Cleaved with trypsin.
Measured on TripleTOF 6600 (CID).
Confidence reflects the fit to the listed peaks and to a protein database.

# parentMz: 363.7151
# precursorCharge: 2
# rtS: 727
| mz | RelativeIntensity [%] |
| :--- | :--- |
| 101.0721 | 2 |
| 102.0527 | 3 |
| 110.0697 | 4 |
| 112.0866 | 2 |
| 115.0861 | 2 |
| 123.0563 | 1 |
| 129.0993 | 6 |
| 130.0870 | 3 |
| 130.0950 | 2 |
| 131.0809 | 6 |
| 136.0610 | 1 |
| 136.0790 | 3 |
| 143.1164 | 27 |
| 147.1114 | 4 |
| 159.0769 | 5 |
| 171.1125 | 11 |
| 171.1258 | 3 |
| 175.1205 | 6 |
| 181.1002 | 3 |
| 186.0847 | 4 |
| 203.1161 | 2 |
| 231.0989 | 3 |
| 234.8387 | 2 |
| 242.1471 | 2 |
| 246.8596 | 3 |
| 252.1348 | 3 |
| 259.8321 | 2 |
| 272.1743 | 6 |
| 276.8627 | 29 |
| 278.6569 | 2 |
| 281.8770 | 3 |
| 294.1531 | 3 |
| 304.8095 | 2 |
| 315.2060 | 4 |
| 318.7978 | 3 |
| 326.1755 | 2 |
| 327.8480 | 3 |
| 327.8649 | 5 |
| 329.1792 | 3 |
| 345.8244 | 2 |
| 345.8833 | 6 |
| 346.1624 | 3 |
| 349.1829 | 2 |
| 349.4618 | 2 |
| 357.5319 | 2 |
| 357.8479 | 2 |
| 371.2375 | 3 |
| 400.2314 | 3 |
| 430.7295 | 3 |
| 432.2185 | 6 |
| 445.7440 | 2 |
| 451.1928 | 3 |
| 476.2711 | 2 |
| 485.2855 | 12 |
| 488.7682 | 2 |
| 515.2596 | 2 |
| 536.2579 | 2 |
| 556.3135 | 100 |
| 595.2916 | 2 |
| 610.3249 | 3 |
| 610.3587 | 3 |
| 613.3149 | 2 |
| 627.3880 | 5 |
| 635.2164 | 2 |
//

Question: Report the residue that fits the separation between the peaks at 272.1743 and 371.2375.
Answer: The separation is 99.0632, consistent with valine (V) at residue mass 99.0684.

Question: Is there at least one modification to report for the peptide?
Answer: No modifications to list.

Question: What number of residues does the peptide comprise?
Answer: It has 7 residues.

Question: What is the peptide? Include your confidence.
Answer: AVANVPR, strong, 85%; else another sequence or form, very weak, 15%

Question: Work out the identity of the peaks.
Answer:
y1	175.1205
y2	272.1743
y3	371.2375
y4	485.2855
y5	556.3135
b2	171.1125
b3	242.1471
a2	143.1164
imm. R-NH3	112.0866